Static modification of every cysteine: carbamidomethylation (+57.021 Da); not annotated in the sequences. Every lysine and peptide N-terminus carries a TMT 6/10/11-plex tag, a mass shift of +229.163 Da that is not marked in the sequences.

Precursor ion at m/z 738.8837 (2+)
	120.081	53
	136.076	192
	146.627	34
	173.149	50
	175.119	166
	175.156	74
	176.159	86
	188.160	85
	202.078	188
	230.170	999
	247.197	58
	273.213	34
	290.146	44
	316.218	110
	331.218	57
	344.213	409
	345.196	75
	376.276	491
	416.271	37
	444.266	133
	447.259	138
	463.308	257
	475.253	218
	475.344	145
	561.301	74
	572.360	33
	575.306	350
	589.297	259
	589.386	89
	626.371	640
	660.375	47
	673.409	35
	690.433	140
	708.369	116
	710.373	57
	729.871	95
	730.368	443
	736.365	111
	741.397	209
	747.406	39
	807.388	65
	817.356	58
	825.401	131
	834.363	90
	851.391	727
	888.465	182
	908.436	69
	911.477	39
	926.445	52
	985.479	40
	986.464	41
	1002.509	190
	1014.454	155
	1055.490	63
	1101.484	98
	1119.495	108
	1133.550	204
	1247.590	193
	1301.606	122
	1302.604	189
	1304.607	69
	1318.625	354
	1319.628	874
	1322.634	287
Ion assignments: 376.276 = y1, 463.308 = y2, 626.371 = y3, 741.397 = y4, 888.465 = y5, 1002.509 = y6, 1133.550 = y7, 344.213 = b1, 475.253 = b2, 589.297 = b3, 736.365 = b4, 851.391 = b5, 1014.454 = b6, 1101.484 = b7, 985.479 = y6-NH3, 834.363 = b5-NH3, 316.218 = a1, 447.259 = a2, 561.301 = a3, 708.369 = a4, 986.464 = a6, 729.871 = p-H2O(2+), 730.368 = p-NH3(2+), 120.081 = F immonium, 136.076 = Y immonium, 230.170 = intact tag
Possible identities: {"NMNFDYSK": "almost certain, 99%"}
Modified residues: only the fixed ones
Chemical formula: C60[13C]8H103N13[15N]2O19S
Monoisotopic mass: 1475.7484 Da
Mass error: +3.0 ppm
Cleavages seen: 7 of 7
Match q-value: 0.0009
Observed mass: 1475.753 Da

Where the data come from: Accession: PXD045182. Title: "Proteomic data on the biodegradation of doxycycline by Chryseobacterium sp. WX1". organism=Chryseobacterium sp. P567. Sample details: strain: WX1; material: cells; time: 24 h; medium: doxycycline degradation medium. The proteins were cleaved with trypsin. Instrument: Orbitrap Exploris 480, HCD.